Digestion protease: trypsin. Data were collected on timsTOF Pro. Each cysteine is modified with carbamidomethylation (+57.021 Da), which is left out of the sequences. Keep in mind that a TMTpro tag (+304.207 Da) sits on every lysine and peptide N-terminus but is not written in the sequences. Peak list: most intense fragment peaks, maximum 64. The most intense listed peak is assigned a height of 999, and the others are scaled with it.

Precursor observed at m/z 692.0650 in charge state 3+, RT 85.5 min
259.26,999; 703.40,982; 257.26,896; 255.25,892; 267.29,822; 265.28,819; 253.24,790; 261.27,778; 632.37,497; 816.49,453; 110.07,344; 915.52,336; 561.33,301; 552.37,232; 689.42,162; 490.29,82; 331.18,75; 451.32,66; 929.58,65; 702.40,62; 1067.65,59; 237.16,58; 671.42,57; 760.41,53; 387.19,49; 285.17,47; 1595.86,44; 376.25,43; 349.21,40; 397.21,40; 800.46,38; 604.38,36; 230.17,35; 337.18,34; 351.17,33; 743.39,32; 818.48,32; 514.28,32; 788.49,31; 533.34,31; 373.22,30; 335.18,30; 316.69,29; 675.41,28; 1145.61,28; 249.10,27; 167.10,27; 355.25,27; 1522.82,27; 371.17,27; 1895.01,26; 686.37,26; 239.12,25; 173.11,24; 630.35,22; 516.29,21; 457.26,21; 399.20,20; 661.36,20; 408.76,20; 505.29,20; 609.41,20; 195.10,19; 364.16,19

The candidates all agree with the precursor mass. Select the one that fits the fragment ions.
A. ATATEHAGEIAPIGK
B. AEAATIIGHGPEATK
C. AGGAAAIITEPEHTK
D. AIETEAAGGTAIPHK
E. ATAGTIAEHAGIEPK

AGGAAAIITEPEHTK, option C. b and y ions matched: 2 for A, 5 for B, 13 for C, 2 for D and 2 for E.

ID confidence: almost certain
Fragment annotation: 451.32 y1; 552.37 y2; 689.42 y3; 915.52 y5; 1145.61 y7; 376.25 b1; 490.29 b3; 561.33 b4; 632.37 b5; 703.40 b6; 816.49 b7; 929.58 b8; 1522.82 b13; 671.42 y3-H2O; 800.46 y4-H2O; 514.28 y6-NH3 2+; 533.34 a4; 604.38 a5; 788.49 a7; 364.16 internal PEH; 457.26 internal IITE; 110.07 immonium H